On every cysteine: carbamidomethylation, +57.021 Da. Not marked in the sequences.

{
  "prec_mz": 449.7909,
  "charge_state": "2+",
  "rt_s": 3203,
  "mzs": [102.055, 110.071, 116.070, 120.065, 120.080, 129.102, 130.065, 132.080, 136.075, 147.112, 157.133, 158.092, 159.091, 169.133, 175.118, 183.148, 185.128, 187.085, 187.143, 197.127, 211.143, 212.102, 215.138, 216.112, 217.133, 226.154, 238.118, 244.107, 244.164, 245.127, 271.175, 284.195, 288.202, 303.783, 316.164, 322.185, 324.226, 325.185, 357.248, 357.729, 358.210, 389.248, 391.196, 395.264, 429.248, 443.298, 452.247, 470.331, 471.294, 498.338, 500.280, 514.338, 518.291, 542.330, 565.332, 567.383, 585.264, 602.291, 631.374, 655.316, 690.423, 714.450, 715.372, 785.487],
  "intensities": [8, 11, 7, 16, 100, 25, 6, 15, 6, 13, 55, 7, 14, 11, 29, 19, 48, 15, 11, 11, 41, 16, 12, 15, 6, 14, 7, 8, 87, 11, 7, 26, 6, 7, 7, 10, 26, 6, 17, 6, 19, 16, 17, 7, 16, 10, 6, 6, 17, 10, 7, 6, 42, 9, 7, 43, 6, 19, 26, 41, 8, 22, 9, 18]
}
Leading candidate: IAFPIIPK (99%)
PTMs: none
Elemental formula: C46H75N9O9
Precursor error: -1.7 ppm
Observed mass: 897.567 Da
Termini: one end was not made by the enzyme
Order not shown by the fragments: none
Labelled peaks:
120.080: immonium F
129.102: y(1)-H2O
147.112: y(1)
157.133: a(2)
183.148: internal PI-CO
185.128: b(2)
211.143: internal PI
217.133: internal FP-CO
226.154: y(2)-H2O
244.164: y(2)
245.127: internal FP
284.195: y(5)++
316.164: internal AFP
324.226: internal PII
357.248: y(3)
357.729: y(6)++
358.210: internal FPI
429.248: b(4)
470.331: y(4)
471.294: internal FPII
514.338: a(5)
542.330: b(5)
567.383: y(5)
714.450: y(6)
785.487: y(7)

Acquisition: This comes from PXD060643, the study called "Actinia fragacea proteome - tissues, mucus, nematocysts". Material from Actinia fragacea was analysed. enzyme=trypsin. Fragment spectra were generated by HCD and measured on Q Exactive HF.